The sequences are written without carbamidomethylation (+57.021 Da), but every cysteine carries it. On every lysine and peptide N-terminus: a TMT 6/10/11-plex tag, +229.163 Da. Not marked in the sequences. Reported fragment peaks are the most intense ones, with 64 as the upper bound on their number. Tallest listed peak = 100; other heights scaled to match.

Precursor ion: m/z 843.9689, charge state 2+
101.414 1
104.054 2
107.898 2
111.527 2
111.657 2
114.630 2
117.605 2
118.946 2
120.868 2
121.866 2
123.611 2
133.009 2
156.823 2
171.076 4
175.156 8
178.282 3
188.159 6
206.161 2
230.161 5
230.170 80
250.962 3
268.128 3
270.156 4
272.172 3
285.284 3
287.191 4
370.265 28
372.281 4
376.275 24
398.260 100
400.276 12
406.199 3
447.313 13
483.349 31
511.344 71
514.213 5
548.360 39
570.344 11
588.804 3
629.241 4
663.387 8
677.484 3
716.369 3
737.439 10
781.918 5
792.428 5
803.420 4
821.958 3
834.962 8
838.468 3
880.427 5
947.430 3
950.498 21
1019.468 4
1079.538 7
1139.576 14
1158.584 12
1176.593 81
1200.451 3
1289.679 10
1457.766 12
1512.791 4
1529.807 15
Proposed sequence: PALPEGTEDTAK
Chance of being right: 99%
Modifications: only the fixed ones
Elemental formula: C68[13C]8H125N15[15N]2O25
Calculated mass: 1685.9242 Da
Precursor error: -0.5 ppm
Backbone bonds with an ion: 9 of 11
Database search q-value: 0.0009
Protein match: Gelsolin (Gsn, P13020)
Protein positions: 276-287
Protein's organism: Mus musculus
Observed mass: 1685.923 Da
Ions assigned: 230.170 [cleaved tag], 370.265 [a2], 376.275 [y1], 398.260 [b2], 447.313 [y2], 483.349 [a3], 511.344 [b3], 514.213 [internal-PEGTE], 548.360 [y3], 588.804 [y9^2], 629.241 [internal-PEGTED], 663.387 [y4], 737.439 [b5], 792.428 [y5], 834.962 [precursor-18^2], 950.498 [y7], 1079.538 [y8], 1139.576 [b9], 1158.584 [y9-18], 1176.593 [y9], 1289.679 [y10]

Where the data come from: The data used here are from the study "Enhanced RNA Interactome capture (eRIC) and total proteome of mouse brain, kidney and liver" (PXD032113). The sample originates from Mus musculus. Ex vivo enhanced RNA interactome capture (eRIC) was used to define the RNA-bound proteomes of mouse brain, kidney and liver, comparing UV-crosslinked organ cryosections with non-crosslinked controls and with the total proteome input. Organ cryosections UV-crosslinked (254 nm) or not, lysed, poly(A) RNPs captured on LNA2.T beads and RNase-eluted; SP3 digestion, TMT10plex labelling, high-pH fractionation; nano-LC C18 on Orbitrap Fusion Lumos, positive DDA. Sample conditions: strain: C57BL/6J; genotype: wild type. Digestion: trypsin. For these measurements the instrument was Orbitrap Fusion Lumos.